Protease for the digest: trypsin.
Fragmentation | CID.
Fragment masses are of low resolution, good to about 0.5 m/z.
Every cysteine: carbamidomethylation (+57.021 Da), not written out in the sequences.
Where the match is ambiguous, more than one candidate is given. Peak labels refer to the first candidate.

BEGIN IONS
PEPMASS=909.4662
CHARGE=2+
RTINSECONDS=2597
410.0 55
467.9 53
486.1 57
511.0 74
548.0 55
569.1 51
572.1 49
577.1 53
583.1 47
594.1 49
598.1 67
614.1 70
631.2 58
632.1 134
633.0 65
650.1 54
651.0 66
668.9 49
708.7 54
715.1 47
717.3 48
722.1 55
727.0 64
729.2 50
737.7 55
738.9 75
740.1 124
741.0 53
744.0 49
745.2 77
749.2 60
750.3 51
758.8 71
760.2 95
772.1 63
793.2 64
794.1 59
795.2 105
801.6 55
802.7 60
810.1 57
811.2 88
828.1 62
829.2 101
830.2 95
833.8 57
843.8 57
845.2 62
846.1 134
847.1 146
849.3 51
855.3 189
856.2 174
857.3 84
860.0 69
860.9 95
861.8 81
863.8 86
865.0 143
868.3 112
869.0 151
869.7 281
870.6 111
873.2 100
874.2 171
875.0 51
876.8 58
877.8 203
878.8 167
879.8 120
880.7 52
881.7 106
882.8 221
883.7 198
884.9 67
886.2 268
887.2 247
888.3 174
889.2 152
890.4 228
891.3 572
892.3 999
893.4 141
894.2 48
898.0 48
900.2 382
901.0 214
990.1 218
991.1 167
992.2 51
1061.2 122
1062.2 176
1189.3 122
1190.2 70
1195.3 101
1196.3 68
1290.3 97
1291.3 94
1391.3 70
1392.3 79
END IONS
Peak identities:
868.3 b10-NH3
900.2 precursor-H2O²⁺
Potential peptides: {"QQGLTTGAAGSSAEELVAK": "55%", "none of these": "45%"}
Neutral mass: 1816.918 Da